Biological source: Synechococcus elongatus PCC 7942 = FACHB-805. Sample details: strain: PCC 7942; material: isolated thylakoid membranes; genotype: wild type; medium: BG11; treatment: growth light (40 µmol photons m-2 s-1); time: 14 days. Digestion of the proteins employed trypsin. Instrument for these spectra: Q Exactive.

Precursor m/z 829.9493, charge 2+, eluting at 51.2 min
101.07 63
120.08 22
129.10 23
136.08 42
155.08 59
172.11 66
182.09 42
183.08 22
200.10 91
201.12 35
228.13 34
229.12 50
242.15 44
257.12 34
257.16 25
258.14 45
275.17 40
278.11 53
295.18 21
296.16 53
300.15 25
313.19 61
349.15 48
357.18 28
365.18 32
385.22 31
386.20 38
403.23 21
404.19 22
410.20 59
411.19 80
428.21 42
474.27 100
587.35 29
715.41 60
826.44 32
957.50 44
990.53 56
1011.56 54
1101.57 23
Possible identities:
- QALDLQFQGAIAQQK (very strong)
PTMs: none; Chemical formula: C73H119N21O23; Error: +3.2 ppm; Bond coverage: 9 of 14; Observed mass: 1657.884 Da
Interpreted peaks:
m/z 275.17: y2
m/z 403.23: y3
m/z 474.27: y4
m/z 587.35: y5
m/z 715.41: y7
m/z 990.53: y9
m/z 200.10: b2
m/z 313.19: b3
m/z 428.21: b4
m/z 129.10: y1-H2O
m/z 257.16: y2-H2O
m/z 258.14: y2-NH3
m/z 385.22: y3-H2O
m/z 386.20: y3-NH3
m/z 826.44: y8-NH3
m/z 1101.57: y10-NH3
m/z 182.09: b2-H2O
m/z 183.08: b2-NH3
m/z 295.18: b3-H2O
m/z 296.16: b3-NH3
m/z 410.20: b4-H2O
m/z 411.19: b4-NH3
m/z 101.07: a1
m/z 172.11: a2
m/z 201.12: LD-CO internal
m/z 229.12: LD internal
m/z 242.15: LQ internal
m/z 257.12: QQ internal
m/z 300.15: ALD internal
m/z 357.18: DLQ internal
m/z 404.19: QFQ internal
m/z 120.08: Imm-F